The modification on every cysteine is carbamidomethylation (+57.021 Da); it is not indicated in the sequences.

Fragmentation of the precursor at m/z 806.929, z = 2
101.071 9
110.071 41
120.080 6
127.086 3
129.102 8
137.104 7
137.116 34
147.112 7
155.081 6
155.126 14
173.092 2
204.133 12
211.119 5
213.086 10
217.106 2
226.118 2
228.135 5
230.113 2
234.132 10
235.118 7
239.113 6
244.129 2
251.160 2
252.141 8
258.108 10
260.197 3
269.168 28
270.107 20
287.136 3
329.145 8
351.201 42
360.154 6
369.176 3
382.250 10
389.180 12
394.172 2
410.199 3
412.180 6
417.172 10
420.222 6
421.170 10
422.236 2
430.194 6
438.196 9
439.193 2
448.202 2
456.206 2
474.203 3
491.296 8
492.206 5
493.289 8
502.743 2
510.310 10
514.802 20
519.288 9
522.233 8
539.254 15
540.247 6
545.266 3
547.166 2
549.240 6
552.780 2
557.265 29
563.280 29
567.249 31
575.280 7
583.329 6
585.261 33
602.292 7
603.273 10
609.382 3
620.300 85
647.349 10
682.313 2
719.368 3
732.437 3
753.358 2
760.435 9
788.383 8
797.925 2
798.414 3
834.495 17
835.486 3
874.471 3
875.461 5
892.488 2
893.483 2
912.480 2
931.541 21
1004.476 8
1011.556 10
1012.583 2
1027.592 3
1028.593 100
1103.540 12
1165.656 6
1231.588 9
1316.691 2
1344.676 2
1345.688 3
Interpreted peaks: y1 = 155.126; y2 = 269.168; y3 = 382.250; y4 = 510.310; y5 = 609.382; y8 = 834.495; y9 = 931.541; y10 = 1028.593; y10(2+) = 514.802; y11 = 1165.656; y11(2+) = 583.329; b5 = 448.202; b6 = 585.261; b7 = 682.313; b11 = 1004.476; b11(2+) = 502.743; b12 = 1103.540; b13 = 1231.588; b14 = 1344.676; y1-H2O = 137.116; y2-H2O = 251.160; y2-NH3 = 252.141; y4-NH3 = 493.289; y7-NH3 = 760.435; y10-NH3 = 1011.556; b3-H2O = 258.108; b4-H2O = 329.145; b5-H2O = 430.194; b6-H2O = 567.249; a6 = 557.265; a14 = 1316.691; prec-H2O(2+) = 797.925; prec-NH3(2+) = 798.414; internal-PG-CO = 127.086; internal-PG = 155.081; internal-TA = 173.092; internal-TH-CO = 211.119; internal-GPA = 226.118; internal-VQ = 228.135; internal-HP = 235.118; internal-TH = 239.113; internal-PPGPA = 420.222; internal-PGPAV = 422.236; internal-PPGPAV = 519.288; immonium Q = 101.071; immonium H = 110.071; b14 iso1 = 1345.688
Putative IDs:
* SSTATHPPGPAVQLNK[Label:13C(6)15N(2)] (very strong)
Chemical formula: C63[13C]6H113N19[15N]2O23
Calculated mass: 1611.8460 Da
Protein match: Ribosomal RNA processing protein 1 homolog B (RRP1B, Q14684)
Organism: Homo sapiens
Order not fixed by the main ion series: S1-T5, G9-A11

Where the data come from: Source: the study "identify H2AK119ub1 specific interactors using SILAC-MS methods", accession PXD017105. The biological source of the sample is Homo sapiens. Sample details: strain: HEK293T; material: nuclear extract pull-down; extract: mononucleosome pull-down, in-gel digest; bait: H2AK119ub1 mononucleosome and unmodified H2A mononucleosome mixed. Digest: trypsin. For these measurements the instrument was Q Exactive and fragmentation was done by HCD.